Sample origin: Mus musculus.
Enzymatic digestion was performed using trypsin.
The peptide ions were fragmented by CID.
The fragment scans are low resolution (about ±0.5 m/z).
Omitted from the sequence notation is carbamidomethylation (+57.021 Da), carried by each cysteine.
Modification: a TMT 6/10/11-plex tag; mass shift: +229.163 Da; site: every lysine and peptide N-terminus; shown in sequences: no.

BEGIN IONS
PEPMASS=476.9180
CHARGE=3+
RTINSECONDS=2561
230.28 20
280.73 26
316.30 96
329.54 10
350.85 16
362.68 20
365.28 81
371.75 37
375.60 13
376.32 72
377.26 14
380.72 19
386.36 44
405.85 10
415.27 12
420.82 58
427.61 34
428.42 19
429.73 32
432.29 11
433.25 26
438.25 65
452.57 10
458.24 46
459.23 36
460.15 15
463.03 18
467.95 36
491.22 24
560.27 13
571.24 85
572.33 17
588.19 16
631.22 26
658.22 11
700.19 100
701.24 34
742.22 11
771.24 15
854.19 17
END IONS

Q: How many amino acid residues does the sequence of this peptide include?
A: Length: 8 residues.

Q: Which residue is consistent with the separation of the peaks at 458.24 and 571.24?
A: Delta = 113.00; match: leucine or isoleucine (L/I) (residue mass 113.08).

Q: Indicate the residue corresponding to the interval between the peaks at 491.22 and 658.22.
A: The interval measures 167.00 and matches serine (S) with phosphorylation, residue mass 167.00.

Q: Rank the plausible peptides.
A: {"EVIEAS(+79.97)DK": "99%"}

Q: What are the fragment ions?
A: y3-98(2+) at 280.73, y4-98(2+) at 316.30, y3(2+) at 329.54, b4(2+) at 350.85, y4(2+) at 365.28, y1 at 376.32, y1+i at 377.26, y5-98(2+) at 380.72, b5(2+) at 386.36, b6-98(2+) or y5-18(2+) at 420.82, y5(2+) at 429.73, b2 at 458.24, y2 at 491.22, y3-98 at 560.27, b3 at 571.24, b3+i at 572.33, y4-98 at 631.22, y3 at 658.22, b4 at 700.19, b4+i at 701.24, b5 at 771.24